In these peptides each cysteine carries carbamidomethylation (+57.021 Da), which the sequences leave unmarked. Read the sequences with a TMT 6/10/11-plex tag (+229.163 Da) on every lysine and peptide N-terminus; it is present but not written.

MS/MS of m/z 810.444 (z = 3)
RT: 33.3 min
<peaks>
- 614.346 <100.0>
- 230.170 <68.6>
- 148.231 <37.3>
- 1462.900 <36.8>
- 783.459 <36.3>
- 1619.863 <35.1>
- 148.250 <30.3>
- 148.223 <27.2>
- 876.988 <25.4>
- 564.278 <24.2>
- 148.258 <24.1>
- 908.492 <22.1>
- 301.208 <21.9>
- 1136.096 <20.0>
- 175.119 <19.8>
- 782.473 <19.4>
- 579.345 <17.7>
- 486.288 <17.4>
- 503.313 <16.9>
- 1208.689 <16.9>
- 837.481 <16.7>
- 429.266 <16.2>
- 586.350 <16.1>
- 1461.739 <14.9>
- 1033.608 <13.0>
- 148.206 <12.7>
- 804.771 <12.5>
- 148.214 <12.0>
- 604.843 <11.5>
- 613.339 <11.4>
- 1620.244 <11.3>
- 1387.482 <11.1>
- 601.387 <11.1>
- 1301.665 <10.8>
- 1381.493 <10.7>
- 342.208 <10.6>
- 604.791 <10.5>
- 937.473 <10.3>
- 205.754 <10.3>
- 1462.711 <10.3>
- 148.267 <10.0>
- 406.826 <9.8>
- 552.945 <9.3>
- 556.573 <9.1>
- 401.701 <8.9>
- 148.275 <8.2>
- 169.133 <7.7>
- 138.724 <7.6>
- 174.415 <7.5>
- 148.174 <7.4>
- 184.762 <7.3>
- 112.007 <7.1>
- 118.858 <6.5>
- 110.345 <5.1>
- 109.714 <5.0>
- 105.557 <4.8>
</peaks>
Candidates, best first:
1) AQGQPVPGQESSKIPYER 0.99
Mods: only the fixed ones | Chemical formula: C101[13C]8H175N27[15N]2O33 | Calculated monoisotopic mass: 2428.3116 Da | Intensity explained: 41% | Bond coverage: 9 of 17 | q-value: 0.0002 | Organism: Felis catus
Peak identities: b4 614.346, whole tag 230.170, y12 1619.863, b13^2 876.988, y4 564.278, y14^2 908.492, b1 301.208, y1 175.119, b3 486.288, y8 1208.689, b2 429.266, a4 586.350, precursor-NH3^3 804.771, y8^2 604.843

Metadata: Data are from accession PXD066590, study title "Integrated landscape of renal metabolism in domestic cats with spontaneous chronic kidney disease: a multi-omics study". Organism of origin: Felis catus. Conditions of this sample: material: kidney medulla. Protease used: trypsin. Spectrometer: Orbitrap Fusion Lumos.